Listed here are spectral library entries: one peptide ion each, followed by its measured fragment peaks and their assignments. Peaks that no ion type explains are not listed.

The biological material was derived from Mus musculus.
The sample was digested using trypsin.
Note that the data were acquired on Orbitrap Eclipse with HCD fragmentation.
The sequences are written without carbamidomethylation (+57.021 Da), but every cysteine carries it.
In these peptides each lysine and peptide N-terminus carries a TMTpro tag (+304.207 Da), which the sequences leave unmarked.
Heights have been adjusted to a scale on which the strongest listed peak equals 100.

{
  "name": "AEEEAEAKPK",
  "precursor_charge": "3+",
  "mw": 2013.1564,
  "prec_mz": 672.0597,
  "masses": [305.214, 348.256, 376.251, 451.320, 490.841, 505.294, 526.359, 530.361, 548.372, 590.881, 606.342, 626.399, 633.389, 634.336, 666.056, 690.920, 733.902, 755.441, 763.378, 806.422, 819.961, 834.416, 935.462, 963.457, 980.673, 1034.495, 1051.711, 1180.752, 1251.789, 1466.794],
  "heights": [24, 5, 14, 21, 7, 11, 12, 6, 100, 3, 2, 4, 3, 12, 4, 2, 35, 3, 16, 2, 4, 12, 3, 23, 5, 19, 4, 3, 3, 5],
  "label": ["whole tag", "a1+", "b1+", "y1+", "y3++", "b2+", "y4++", "y2-H2O+", "y2+", "y5++", "a3+", "y6++", "int(EAK)", "b3+", "parent-H2O+++", "y7++", "b8++", "y8++", "b4+", "a5+", "y9++", "b5+", "a6+", "b6+", "y3+", "b7+", "y4+", "y5+", "y6+", "b8+"]
}
Confidence in the match: very strong, 99%

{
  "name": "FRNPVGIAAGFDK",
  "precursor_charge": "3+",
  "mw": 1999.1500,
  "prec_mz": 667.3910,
  "masses": [120.081, 304.696, 305.214, 361.717, 451.319, 452.282, 459.777, 488.288, 544.830, 566.348, 580.348, 580.850, 615.867, 644.377, 644.879, 705.399, 713.414, 722.425, 770.436, 775.424, 775.926, 841.471, 912.508, 918.545, 958.541, 975.567, 1060.656, 1088.647, 1131.693, 1159.687, 1202.732, 1230.726, 1278.732, 1287.748, 1549.837],
  "heights": [26, 9, 45, 11, 100, 8, 10, 36, 44, 66, 33, 37, 21, 19, 21, 49, 15, 12, 37, 23, 35, 28, 28, 10, 19, 15, 23, 13, 15, 15, 11, 9, 8, 14, 16],
  "label": ["Imm-F", "b2++", "whole tag", "b3++", "y1+", "b1+", "b5++", "b6++", "b7++", "y2+", "b8++", "b8++ 13C", "b9++", "b10++", "b10++ 13C", "b3-NH3+", "y3+", "b3+", "y4+", "b12++", "b12++ 13C", "y5+", "y6+", "b5+", "b6-NH3+", "b6+", "a7+", "b7+", "a8+", "b8+", "a9+", "b9+", "y10+", "b10+", "b12+"]
}
Confidence in the match: very strong, 99%

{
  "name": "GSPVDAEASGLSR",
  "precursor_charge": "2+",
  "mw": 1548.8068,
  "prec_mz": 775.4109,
  "masses": [158.092, 175.119, 258.145, 262.151, 305.214, 312.155, 345.177, 362.235, 399.188, 421.274, 432.256, 449.268, 519.288, 583.272, 590.325, 645.388, 760.414, 766.407, 772.395, 790.405, 831.451, 905.433, 960.499, 1101.553, 1188.581],
  "heights": [9, 29, 5, 7, 23, 8, 5, 10, 5, 6, 5, 21, 8, 7, 34, 14, 27, 5, 6, 100, 9, 7, 15, 29, 12],
  "label": ["y1-NH3+", "y1+", "int(SGL)", "y2+", "whole tag", "int(PVD)", "int(SGLS)", "b1+", "int(SPVD)", "a2+", "y4+", "b2+", "y5+", "int(PVDAEA)", "y6+", "b4+", "b5+", "parent-H2O++", "y8-H2O+", "y8+", "b6+", "y9+", "b7+", "y11+", "y12+"]
}
Confidence in the match: very strong, 99%

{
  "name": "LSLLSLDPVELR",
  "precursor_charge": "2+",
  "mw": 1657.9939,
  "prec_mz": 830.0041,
  "masses": [158.092, 175.119, 288.203, 305.214, 326.171, 390.303, 418.298, 505.331, 596.341, 613.366, 618.413, 731.498, 818.528, 928.509, 931.615, 1041.589, 1046.639, 1154.673, 1241.707, 1371.799],
  "heights": [4, 19, 20, 10, 4, 6, 14, 6, 5, 100, 6, 8, 3, 4, 2, 3, 24, 3, 11, 2],
  "label": ["y1-NH3+", "y1+", "y2+", "whole tag", "int(LDP)", "a1+", "b1+", "b2+", "y5-NH3+", "y5+", "b3+", "b4+", "b5+", "y8+", "b6+", "y9+", "b7+", "y10+", "y11+", "b10+"]
}
Confidence in the match: very strong, 99%

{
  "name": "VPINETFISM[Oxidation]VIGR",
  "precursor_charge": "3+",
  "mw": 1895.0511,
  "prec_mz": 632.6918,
  "masses": [120.081, 175.119, 232.140, 305.214, 325.187, 345.224, 376.287, 404.282, 444.293, 501.336, 527.329, 586.424, 614.361, 614.419, 678.360, 727.446, 791.443, 839.494, 857.504, 874.515, 938.512, 940.538, 958.553, 975.560, 1105.619],
  "heights": [34, 8, 16, 14, 8, 6, 10, 100, 5, 3, 5, 4, 29, 33, 16, 20, 13, 7, 4, 17, 6, 7, 5, 8, 3],
  "label": ["Imm-F", "y1+", "y2+", "whole tag", "int(PIN)", "y3+", "a1+", "b1+", "y4+", "b2+", "y5-CH4SO+", "a3+", "y6-CH4SO+", "b3+", "y6+", "y7-CH4SO+", "y7+", "b5-H2O+", "b5+", "y8-CH4SO+", "y8+", "b6-H2O+", "b6+", "y9-CH4SO+", "b7+"]
}
Confidence in the match: very strong, 99%

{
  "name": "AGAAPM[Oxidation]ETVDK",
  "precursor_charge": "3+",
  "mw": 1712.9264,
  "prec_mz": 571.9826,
  "masses": [217.100, 245.095, 259.075, 277.085, 305.215, 348.256, 374.138, 376.251, 433.273, 451.320, 475.185, 476.315, 504.310, 538.301, 547.352, 548.336, 561.295, 566.346, 570.300, 575.346, 665.414, 755.436, 766.462, 819.434, 877.493, 884.478, 895.504, 948.476, 978.540],
  "heights": [1, 21, 1, 3, 5, 1, 14, 6, 7, 23, 3, 7, 41, 2, 10, 1, 1, 45, 2, 100, 16, 2, 9, 3, 3, 1, 6, 1, 1],
  "label": ["int(PM[Oxidation]-CO)", "int(PM[Oxidation])", "int(M[Oxidation]E-H2O)", "int(M[Oxidation]E)", "whole tag", "a1+", "int(PM[Oxidation]E)", "b1+", "b2+", "y1+", "int(PM[Oxidation]ET)", "a3+", "b3+", "y7-CH4SO++", "a4+", "y2-H2O+", "y7-H2O++", "y2+", "y7++", "b4+", "y3+", "b6-CH4SO+", "y4+", "b6+", "y5-H2O+", "b7-CH4SO+", "y5+", "b7+", "y6-CH4SO+"]
}
Confidence in the match: very strong, 99%